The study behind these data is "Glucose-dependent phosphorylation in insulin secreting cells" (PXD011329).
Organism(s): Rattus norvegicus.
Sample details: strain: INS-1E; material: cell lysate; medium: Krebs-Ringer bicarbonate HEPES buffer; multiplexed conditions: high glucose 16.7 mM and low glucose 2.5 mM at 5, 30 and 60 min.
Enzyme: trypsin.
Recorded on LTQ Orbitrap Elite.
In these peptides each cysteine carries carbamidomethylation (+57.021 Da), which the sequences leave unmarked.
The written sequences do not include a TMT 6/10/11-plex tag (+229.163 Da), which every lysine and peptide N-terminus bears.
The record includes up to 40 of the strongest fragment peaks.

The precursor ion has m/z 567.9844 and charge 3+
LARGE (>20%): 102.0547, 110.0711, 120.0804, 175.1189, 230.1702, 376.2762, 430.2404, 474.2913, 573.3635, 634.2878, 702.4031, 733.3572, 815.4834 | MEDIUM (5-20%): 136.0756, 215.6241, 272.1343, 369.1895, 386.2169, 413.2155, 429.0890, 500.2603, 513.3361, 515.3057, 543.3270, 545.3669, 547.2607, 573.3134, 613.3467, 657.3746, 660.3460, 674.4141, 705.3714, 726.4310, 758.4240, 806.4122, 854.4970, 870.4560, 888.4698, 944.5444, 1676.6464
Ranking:
1) PFVELETNLPASR | 99%
Modifications: only the fixed ones | Calculated monoisotopic mass: 1700.9300 Da | Precursor mass error: +0.8 ppm | Share of listed intensity explained: 59% | Cleavages seen: 9 of 12 | Precursor neutral mass: 1700.931 Da
Fragment matches: 175.1189 y1; 430.2404 y4; 215.6241 y4(2+); 543.3270 y5; 657.3746 y6; 758.4240 y7; 474.2913 b2; 573.3635 b3; 702.4031 b4; 815.4834 b5; 944.5444 b6; 413.2155 y4-NH3; 545.3669 a3; 102.0547 imm. E; 120.0804 imm. F; 230.1702 cleaved tag